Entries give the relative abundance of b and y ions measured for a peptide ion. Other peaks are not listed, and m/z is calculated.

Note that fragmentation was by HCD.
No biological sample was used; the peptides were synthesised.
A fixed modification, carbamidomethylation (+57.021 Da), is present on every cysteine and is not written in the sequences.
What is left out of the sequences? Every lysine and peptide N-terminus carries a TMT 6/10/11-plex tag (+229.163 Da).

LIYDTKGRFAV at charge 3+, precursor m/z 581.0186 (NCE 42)
118.086: 110 <y1>
189.123: 130 <y2>
336.192: 20 <y3>
343.254: 999 <b1>
453.790: 50 <y6 2+>
456.338: 629 <b2>
492.293: 30 <y4>
504.314: 829 <y7 2+>
549.314: 110 <y5>
561.827: 50 <y8 2+>
596.871: 220 <b6 2+>
619.402: 160 <b3>
625.381: 150 <b7 2+>
643.359: 110 <y9 2+>
699.901: 230 <y10 2+>
734.429: 599 <b4>
835.476: 40 <b5>
906.572: 20 <y6>
1007.620: 50 <y7>
1122.647: 40 <y8>
1285.710: 60 <y9>
1398.794: 20 <y10>

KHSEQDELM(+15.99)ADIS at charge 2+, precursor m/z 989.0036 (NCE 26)
552.233: 10 <y5>
587.428: 40 <b1>
592.327: 140 <b6 2+>
656.849: 100 <b7 2+>
713.391: 210 <b8 2+>
724.487: 30 <b2>
786.908: 270 <b9 2+>
822.427: 180 <b10 2+>
879.940: 999 <b11 2+>
936.482: 480 <b12 2+>
940.562: 30 <b4>
1068.620: 20 <b5>
1183.647: 50 <b6>
1312.690: 30 <b7>
1425.774: 20 <b8>

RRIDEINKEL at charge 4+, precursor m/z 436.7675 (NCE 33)
132.102: 170 <y1>
257.499: 480 <b4 3+>
261.145: 10 <y2>
271.690: 10 <b2 2+>
300.514: 370 <b5 3+>
338.208: 80 <b6 3+>
376.223: 599 <b7 3+>
385.745: 390 <b4 2+>
450.267: 290 <b5 2+>
495.309: 999 <b8 3+>
506.809: 160 <b6 2+>
538.323: 589 <b9 3+>
563.830: 200 <b7 2+>
618.402: 90 <y3>
732.445: 30 <y4>

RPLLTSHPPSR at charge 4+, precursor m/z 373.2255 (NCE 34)
175.119: 210 <y1>
180.106: 50 <y3 2+>
193.639: 20 <b1 2+>
228.632: 619 <y4 2+>
262.151: 60 <y2>
297.161: 10 <y5 2+>
298.708: 20 <b3 2+>
355.250: 30 <b4 2+>
359.204: 999 <y3>
377.899: 20 <b8 3+>
386.271: 40 <b1>
391.201: 20 <y7 2+>
405.774: 130 <b5 2+>
447.743: 20 <y8 2+>
449.290: 440 <b6 2+>
456.257: 519 <y4>
517.819: 130 <b7 2+>
810.540: 20 <b5>
897.572: 120 <b6>

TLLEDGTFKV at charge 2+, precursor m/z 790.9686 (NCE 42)
331.218: 999 <b1>
444.302: 829 <b2>
475.344: 300 <y2>
557.386: 360 <b3>
622.413: 220 <y3>
686.429: 250 <b4>
723.460: 80 <y4>
732.429: 60 <b9 2+>
780.482: 460 <y5>
801.456: 490 <b5>
858.477: 130 <b6>
895.509: 150 <y6>
959.525: 130 <b7>
1024.551: 140 <y7>
1106.593: 70 <b8>
1137.635: 120 <y8>
1250.719: 70 <y9>

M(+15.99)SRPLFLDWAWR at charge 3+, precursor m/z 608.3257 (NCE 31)
175.119: 444 <y1>
310.673: 222 <b3 2+>
602.319: 111 <y9 2+>
603.331: 999 <b8 2+>
618.315: 999 <y4>
680.370: 222 <y10 2+>
723.886: 222 <y11 2+>
731.889: 333 <b10 2+>
733.342: 222 <y5>
846.426: 222 <y6>
993.494: 111 <y7>
1203.631: 222 <y9>

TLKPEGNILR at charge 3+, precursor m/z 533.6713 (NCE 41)
175.119: 869 <y1>
288.203: 70 <y2>
331.218: 280 <b1>
401.287: 430 <y3>
444.302: 180 <b2>
514.331: 160 <b5 2+>
515.330: 50 <y4>
542.842: 230 <b6 2+>
572.352: 300 <y5>
578.356: 130 <y8 2+>
599.863: 999 <b7 2+>
634.898: 100 <y9 2+>
656.405: 120 <b8 2+>
701.394: 50 <y6>
712.948: 100 <b9 2+>
798.447: 509 <y7>
1155.705: 20 <y8>
1198.720: 30 <b7>

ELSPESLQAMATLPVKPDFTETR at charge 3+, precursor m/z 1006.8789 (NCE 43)
175.119: 260 <y1>
276.167: 430 <y2>
359.213: 629 <b1>
405.209: 30 <y3>
472.297: 440 <b2>
506.257: 60 <y4>
559.329: 999 <b3>
611.835: 50 <y8 2+>
653.325: 809 <y5>
656.382: 20 <b4>
709.896: 170 <y10 2+>
768.352: 40 <y6>
785.424: 460 <b5>
865.405: 300 <y7>
872.456: 729 <b6>
985.540: 270 <b7>
1113.599: 180 <b8>
1184.636: 140 <b9>
1222.663: 50 <y8>
1315.677: 40 <b10>
1321.731: 30 <y9>
1386.714: 30 <b11>
1418.784: 300 <y10>
1531.868: 20 <y11>
1632.916: 30 <y12>
1703.953: 20 <y13>